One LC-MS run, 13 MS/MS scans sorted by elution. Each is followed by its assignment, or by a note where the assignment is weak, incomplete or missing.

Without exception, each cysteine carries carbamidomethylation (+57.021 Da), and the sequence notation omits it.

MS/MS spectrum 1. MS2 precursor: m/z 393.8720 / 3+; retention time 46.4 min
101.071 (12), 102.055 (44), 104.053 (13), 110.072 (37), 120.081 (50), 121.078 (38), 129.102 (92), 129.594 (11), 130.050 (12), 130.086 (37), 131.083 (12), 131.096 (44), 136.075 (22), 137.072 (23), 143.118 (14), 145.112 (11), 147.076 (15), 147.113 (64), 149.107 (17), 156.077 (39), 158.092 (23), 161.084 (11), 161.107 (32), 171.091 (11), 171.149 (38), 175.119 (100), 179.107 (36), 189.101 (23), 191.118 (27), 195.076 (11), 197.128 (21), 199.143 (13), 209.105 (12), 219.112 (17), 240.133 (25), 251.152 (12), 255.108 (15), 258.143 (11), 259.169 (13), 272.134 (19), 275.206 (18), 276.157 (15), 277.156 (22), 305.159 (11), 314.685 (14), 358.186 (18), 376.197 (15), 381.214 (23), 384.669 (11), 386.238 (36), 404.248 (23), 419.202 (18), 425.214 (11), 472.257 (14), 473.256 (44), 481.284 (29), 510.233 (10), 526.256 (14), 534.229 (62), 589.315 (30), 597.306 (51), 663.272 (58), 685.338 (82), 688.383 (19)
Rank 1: DRFDEIEKK
Confidence: 99%
Modified residues: none; Monoisotopic mass: 1178.5932 Da; Mass error: +0.9 ppm; Bonds covered: 7 of 8
Peak annotations:
102.055  immonium E
120.081  immonium F
129.102  y1-H2O
129.594  y2-NH3++
130.086  y1-NH3
147.113  y1
255.108  b2-NH3
259.169  y4++
272.134  b2
275.206  y2
314.685  y5-H2O++
386.238  y3-H2O
404.248  y3
419.202  b3
534.229  b4
663.272  b5

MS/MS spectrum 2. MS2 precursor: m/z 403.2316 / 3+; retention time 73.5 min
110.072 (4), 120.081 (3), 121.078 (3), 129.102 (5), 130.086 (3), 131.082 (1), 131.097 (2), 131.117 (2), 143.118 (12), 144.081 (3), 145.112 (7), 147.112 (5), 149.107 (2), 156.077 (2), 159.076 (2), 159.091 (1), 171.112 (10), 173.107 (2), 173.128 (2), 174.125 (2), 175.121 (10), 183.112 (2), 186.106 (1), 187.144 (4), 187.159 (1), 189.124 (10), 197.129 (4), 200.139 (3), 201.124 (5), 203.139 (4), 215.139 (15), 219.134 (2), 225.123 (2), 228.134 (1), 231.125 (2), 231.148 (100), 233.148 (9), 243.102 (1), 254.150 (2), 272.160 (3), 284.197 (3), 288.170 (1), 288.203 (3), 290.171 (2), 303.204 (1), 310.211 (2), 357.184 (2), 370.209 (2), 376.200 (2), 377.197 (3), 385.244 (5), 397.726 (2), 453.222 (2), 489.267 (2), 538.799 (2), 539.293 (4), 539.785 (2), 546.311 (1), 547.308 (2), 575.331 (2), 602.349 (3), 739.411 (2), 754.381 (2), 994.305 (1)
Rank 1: LQNLHLGEGVK
Confidence: 90%
Modified residues: none; Monoisotopic mass: 1206.6721 Da; Mass error: +0.7 ppm; Bonds covered: 5 of 10
Peak annotations:
110.072  immonium H
129.102  y1-H2O
130.086  y1-NH3
147.112  y1
225.123  b2-NH3
303.204  y3
370.209  y7++
489.267  y5
538.799  y10-H2O++
539.293  y10-NH3++
602.349  y6
739.411  y7

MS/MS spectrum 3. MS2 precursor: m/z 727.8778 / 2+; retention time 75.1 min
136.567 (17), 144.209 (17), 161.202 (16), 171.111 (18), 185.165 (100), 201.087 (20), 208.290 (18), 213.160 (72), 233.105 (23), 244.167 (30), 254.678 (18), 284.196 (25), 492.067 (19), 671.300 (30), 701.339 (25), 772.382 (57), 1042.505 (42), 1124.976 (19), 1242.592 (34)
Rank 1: LVAEGNVAAQEEPK
Confidence: 90%
Modified residues: none; Monoisotopic mass: 1453.7413 Da; Mass error: -0.2 ppm; Bonds covered: 6 of 13
Peak annotations:
171.111  internal-VA
185.165  a2
201.087  internal-AE
213.160  b2
244.167  y2
284.196  b3
701.339  y6
772.382  y7
1042.505  y10
1242.592  y12

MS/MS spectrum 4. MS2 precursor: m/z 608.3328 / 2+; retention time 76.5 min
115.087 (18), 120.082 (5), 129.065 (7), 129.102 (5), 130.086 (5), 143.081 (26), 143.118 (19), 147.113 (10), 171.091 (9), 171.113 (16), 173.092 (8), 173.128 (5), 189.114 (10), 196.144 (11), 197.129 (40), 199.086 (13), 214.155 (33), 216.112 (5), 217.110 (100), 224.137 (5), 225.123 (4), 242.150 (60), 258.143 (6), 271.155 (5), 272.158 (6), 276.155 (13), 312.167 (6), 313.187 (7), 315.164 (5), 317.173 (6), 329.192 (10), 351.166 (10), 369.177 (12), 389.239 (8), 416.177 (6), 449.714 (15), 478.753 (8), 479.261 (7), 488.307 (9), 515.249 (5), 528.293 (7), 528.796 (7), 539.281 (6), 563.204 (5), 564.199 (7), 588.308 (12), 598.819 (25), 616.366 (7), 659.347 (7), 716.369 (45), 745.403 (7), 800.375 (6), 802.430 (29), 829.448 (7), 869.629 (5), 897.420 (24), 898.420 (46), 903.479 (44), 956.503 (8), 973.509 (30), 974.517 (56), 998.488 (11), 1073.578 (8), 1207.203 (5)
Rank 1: AAVATGEQVLEK
Confidence: 99%
Modified residues: none; Monoisotopic mass: 1214.6507 Da; Mass error: +0.3 ppm; Bonds covered: 10 of 11
Peak annotations:
115.087  a2
129.102  y1-H2O
130.086  y1-NH3
143.081  b2
147.113  y1
214.155  a3
224.137  b3-H2O
242.150  b3
258.143  y2-H2O
272.158  internal-VAT
276.155  y2
313.187  b4
389.239  y3
416.177  internal-TGEQ
478.753  y9-H2O++
488.307  y4
528.293  y10-H2O++
528.796  y10-H2O++ 13C
616.366  y5
745.403  y6
802.430  y7
903.479  y8
956.503  y9-H2O
974.517  y9
1073.578  y10

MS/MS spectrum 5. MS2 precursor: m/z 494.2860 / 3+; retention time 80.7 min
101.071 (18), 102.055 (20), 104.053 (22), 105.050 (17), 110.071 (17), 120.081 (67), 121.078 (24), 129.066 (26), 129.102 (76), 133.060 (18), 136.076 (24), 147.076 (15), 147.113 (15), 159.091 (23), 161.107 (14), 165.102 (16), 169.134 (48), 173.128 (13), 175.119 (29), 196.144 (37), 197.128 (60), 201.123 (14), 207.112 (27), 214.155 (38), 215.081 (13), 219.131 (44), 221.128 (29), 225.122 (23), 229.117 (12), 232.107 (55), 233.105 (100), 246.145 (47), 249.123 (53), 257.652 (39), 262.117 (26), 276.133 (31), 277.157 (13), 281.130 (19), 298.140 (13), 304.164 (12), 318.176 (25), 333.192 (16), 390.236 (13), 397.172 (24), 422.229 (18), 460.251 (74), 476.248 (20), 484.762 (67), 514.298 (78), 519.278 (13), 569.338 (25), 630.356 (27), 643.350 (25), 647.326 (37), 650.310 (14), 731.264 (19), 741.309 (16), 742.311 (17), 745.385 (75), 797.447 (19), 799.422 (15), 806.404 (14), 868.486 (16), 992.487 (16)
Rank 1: KIQQAIDAVPVGNK
Confidence: 90%
Modified residues: none; Monoisotopic mass: 1479.8409 Da; Mass error: -3.2 ppm; Bonds covered: 7 of 13
Peak annotations:
101.071  immonium Q
129.102  y1-H2O
147.113  y1
257.652  y5++
318.176  y3
514.298  y5
569.338  b5
797.447  b7
799.422  y8
868.486  b8

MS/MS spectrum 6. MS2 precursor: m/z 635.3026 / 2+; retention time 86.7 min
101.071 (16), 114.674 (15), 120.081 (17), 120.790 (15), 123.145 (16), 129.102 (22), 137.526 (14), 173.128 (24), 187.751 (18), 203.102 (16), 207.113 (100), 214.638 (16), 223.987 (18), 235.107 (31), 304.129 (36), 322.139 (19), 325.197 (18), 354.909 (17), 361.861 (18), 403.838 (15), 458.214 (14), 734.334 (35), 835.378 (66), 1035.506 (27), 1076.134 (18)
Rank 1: SFSLTGGSEDAAK
Confidence: 90%
Modified residues: none; Monoisotopic mass: 1268.5885 Da; Mass error: +1.7 ppm; Bonds covered: 4 of 12
Peak annotations:
120.081  immonium F
129.102  y1-H2O
207.113  a2
235.107  b2
304.129  b3-H2O
322.139  b3
734.334  y8
835.378  y9
1035.506  y11

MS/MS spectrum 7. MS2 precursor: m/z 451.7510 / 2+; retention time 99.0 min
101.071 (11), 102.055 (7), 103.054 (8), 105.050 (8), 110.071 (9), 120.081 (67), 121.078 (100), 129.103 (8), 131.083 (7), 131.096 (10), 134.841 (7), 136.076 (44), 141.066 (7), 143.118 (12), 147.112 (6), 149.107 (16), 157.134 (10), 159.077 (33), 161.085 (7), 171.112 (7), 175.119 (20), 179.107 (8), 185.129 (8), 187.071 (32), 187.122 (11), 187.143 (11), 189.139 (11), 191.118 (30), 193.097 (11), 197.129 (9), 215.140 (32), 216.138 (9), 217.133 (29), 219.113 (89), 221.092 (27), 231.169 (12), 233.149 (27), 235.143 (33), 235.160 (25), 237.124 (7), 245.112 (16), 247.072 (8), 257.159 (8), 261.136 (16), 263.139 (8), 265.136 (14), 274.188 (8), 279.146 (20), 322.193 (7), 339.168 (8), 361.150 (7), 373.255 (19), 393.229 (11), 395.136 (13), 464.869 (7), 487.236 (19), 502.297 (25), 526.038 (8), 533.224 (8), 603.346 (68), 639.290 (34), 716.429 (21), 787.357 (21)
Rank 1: DALTEVVR
Confidence: 65%
Next best: DAITEVVR, 35%
Peak annotations, assuming the first:
102.055  immonium E
159.077  a2
175.119  y1
187.071  b2
257.159  y2-NH3
274.188  y2
373.255  y3
502.297  y4
603.346  y5
716.429  y6

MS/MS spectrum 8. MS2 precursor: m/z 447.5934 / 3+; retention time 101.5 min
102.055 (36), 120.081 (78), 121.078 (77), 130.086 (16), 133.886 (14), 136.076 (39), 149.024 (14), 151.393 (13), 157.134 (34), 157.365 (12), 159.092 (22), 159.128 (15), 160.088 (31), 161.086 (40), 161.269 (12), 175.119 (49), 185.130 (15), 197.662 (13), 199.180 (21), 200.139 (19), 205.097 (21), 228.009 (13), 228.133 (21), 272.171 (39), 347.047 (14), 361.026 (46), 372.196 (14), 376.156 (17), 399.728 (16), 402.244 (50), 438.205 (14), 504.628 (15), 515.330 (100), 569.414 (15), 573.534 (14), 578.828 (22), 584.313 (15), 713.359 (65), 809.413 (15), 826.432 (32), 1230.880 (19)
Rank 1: ALRDQELINLR
Confidence: 99%
Modified residues: none; Monoisotopic mass: 1339.7572 Da; Mass error: +0.9 ppm; Bonds covered: 6 of 10
Peak annotations:
102.055  immonium E
157.134  a2
175.119  y1
185.130  b2
402.244  y3
515.330  y4
578.828  y9++
584.313  b5
713.359  b6
809.413  b7-NH3
826.432  b7

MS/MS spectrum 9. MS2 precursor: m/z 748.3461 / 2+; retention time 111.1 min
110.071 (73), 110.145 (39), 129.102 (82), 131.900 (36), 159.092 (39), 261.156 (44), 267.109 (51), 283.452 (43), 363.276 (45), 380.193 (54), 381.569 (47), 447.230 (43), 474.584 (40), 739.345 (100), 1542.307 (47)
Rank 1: ELHETFYEWNK
Confidence: 90%
Modified residues: none; Monoisotopic mass: 1494.6779 Da; Mass error: -0.2 ppm; Bonds covered: 4 of 10
Peak annotations:
110.071  immonium H
129.102  y1-H2O
159.092  immonium W
261.156  y2
267.109  internal-HE
380.193  b3
447.230  y3
739.345  y5

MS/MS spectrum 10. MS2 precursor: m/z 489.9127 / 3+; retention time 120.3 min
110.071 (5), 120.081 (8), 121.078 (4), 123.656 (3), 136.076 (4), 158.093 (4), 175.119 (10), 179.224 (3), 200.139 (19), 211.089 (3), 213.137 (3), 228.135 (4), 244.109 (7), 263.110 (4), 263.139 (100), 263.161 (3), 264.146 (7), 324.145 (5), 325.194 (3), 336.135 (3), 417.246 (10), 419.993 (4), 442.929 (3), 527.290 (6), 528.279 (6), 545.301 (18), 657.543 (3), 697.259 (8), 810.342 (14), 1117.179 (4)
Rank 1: WHEDELIQIER
Confidence: 99%
Modified residues: none; Monoisotopic mass: 1466.7154 Da; Mass error: +0.6 ppm; Bonds covered: 6 of 10
Peak annotations:
110.071  immonium H
158.093  y1-NH3
175.119  y1
324.145  b2
417.246  y3
527.290  y4-H2O
528.279  y4-NH3
545.301  y4
697.259  b5
810.342  b6

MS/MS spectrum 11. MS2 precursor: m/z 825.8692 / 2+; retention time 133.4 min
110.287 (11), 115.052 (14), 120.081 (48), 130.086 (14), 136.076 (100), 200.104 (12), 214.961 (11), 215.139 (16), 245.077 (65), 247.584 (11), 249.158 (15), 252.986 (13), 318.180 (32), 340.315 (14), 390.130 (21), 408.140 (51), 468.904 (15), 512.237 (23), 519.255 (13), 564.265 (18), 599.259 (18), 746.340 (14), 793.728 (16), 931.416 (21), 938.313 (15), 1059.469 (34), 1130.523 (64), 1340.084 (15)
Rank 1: EDYLAQNAFSSYDK
Confidence: 99%
Modified residues: none; Monoisotopic mass: 1649.7209 Da; Mass error: +1.8 ppm; Bonds covered: 8 of 13
Peak annotations:
120.081  immonium F
130.086  y1-NH3
136.076  immonium Y
200.104  internal-AQ
245.077  b2
390.130  b3-H2O
408.140  b3
512.237  y4
599.259  y5
746.340  y6
931.416  y8
1059.469  y9
1130.523  y10

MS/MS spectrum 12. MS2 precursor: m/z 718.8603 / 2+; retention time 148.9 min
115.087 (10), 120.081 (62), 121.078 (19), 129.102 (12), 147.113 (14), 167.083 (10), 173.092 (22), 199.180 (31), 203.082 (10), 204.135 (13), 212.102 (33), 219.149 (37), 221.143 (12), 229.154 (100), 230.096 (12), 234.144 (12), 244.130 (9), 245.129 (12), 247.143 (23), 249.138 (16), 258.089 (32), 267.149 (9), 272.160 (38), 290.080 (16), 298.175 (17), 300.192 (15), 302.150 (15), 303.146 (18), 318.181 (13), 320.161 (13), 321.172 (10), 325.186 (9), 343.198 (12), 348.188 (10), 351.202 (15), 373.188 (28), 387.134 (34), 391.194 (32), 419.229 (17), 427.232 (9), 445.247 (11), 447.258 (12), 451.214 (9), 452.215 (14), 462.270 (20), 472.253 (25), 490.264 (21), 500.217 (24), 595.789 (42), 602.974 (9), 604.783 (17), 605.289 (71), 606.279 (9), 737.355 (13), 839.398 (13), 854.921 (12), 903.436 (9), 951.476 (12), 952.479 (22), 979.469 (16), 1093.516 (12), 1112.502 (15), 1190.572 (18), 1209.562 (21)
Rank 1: VFPNLEDAAEFGK
Confidence: 99%
Modified residues: none; Monoisotopic mass: 1435.6983 Da; Mass error: +5.4 ppm; Bonds covered: 7 of 12
Peak annotations:
120.081  immonium F
129.102  y1-H2O
147.113  y1
204.135  y2
219.149  a2
247.143  b2
303.146  y6-NH3++
325.186  internal-PNL
351.202  y3
472.253  internal-FPNL
595.789  y11++
605.289  y6-NH3
737.355  y7
979.469  y9
1093.516  y10
1190.572  y11

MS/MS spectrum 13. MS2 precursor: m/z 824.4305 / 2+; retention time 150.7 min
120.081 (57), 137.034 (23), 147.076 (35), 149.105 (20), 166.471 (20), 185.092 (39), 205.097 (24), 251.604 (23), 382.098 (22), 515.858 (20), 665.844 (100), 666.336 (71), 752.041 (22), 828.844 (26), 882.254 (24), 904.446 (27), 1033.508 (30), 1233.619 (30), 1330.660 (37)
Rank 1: FGLPSIEAEETVVEK
Confidence: 90%
Modified residues: none; Monoisotopic mass: 1646.8403 Da; Mass error: +3.7 ppm; Bonds covered: 5 of 14
Peak annotations:
120.081  immonium F
185.092  internal-PS
205.097  b2
665.844  y12++
904.446  y8
1033.508  y9
1233.619  y11
1330.660  y12

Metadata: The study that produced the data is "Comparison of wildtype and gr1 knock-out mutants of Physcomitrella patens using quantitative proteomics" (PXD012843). Species: Physcomitrium patens. 15N metabolic labelling of protonema, mill homogenisation, SDS extraction, FASP tryptic digestion; nanoLC C18 50 cm gradient on Q Exactive Plus, positive mode, top-12 HCD data-dependent acquisition. Conditions of this sample: material: protonema; treatment: high light; time: 1 h; mixed genotypes: wild type background (plastid roGFP2 sensor line) and gr1 knockout. Proteolytic enzyme: trypsin. Ion dissociation was performed by HCD.